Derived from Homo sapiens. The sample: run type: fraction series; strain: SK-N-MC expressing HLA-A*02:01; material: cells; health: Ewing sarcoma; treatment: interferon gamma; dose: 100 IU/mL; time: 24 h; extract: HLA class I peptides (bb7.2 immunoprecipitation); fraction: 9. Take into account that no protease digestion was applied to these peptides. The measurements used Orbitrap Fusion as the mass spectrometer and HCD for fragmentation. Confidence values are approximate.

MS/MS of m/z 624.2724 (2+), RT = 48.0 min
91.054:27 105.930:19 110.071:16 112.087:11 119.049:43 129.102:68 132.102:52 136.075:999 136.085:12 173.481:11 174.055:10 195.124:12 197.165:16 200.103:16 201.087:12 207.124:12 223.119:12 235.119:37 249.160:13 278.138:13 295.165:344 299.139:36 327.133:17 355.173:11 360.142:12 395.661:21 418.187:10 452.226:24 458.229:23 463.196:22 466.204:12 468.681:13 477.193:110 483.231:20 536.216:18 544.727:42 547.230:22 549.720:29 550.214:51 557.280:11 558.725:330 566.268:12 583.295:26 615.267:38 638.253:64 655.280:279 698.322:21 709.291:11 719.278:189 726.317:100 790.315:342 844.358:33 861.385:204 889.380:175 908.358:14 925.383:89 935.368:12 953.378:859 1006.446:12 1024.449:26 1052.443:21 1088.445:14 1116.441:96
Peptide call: RM[Oxidation]NEGDAYYL
Reliability: very strong, 99%
PTMs: oxidation on M2
Theoretical neutral mass: 1246.5288 Da
Error: +1.1 ppm
Backbone bonds with an ion: 6 of 9
Protein: Probable ATP-dependent RNA helicase DDX60 (DDX60, Q8IY21)
Location: 1659-1668
Organism: Homo sapiens
Precursor neutral mass: 1246.530 Da
Peak labels: 132.10 (y1), 295.17 (y2), 458.23 (y3), 418.19 (b3), 547.23 (b4), 719.28 (b6), 360.14 (b6++), 790.32 (b7), 395.66 (b7++), 953.38 (b8), 477.19 (b8++), 1116.44 (b9), 558.73 (b9++), 483.23 (b4-CH4SO), 655.28 (b6-CH4SO), 726.32 (b7-CH4SO), 889.38 (b8-CH4SO), 935.37 (b8-H2O), 468.68 (b8-NH3++), 1052.44 (b9-CH4SO), 549.72 (b9-H2O++), 550.21 (b9-NH3++), 925.38 (a8), 1088.45 (a9), 615.27 (p-H2O++), 299.14 (int. YY-CO), 327.13 (int. YY), 112.09 (Imm-R-NH3), 136.08 (Imm-Y)